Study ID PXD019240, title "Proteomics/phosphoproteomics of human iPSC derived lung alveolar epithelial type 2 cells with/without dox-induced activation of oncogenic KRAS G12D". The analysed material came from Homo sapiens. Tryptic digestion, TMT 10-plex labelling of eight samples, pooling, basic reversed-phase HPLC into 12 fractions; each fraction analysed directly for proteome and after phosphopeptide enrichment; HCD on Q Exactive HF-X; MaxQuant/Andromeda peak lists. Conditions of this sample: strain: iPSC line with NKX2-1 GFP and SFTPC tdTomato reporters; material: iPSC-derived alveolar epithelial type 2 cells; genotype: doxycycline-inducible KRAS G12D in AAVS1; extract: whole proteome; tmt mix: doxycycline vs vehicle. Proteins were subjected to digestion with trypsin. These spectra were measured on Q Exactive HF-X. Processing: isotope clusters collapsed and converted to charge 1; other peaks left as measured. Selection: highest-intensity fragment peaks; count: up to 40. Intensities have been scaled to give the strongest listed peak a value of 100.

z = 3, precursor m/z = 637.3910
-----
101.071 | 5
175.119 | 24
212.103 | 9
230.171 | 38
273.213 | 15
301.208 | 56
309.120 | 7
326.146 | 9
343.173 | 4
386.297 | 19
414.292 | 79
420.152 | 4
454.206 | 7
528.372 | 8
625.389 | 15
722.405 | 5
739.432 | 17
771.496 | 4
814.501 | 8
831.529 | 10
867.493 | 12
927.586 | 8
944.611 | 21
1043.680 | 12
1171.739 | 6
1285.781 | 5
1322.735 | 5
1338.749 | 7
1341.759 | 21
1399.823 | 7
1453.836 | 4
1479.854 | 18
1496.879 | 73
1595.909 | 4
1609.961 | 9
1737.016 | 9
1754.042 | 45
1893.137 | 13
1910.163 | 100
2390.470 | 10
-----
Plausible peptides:
  (+229.16)-AIPNNQVLGK(+229.16)IER (firm)
Modifications: a TMT 6/10/11-plex tag on the N-terminus and a TMT 6/10/11-plex tag on K10
Elemental formula: C79[13C]8H150N22[15N]2O23
Calculated monoisotopic mass: 1909.1515 Da
Mass error: -0.2 ppm
Matched intensity: 81%
Protein: Endothelial differentiation-related factor 1 (EDF1, O60869)
Residues: 114-126
Species: Homo sapiens
Labelled peaks: precursor (1910.16); b2 (414.29); y11 (1496.88); b1 (301.21); tag ion (230.17); y1 (175.12); y6 (944.61); a2 (386.30); y11-NH3 (1479.85); b5 (739.43); a1 (273.21); b4 (625.39); b6 (867.49); y7 (1043.68); y5 (831.53); int(PNN) (326.15); int(PN) (212.10); y12 (1609.96); y6-NH3 (927.59); y5-NH3 (814.50); int(LGK(+229.16)) (528.37); int(PNNQ) (454.21); y10 (1399.82); y8 (1171.74); immonium Q (101.07); b5-NH3 (722.41); y9 (1285.78)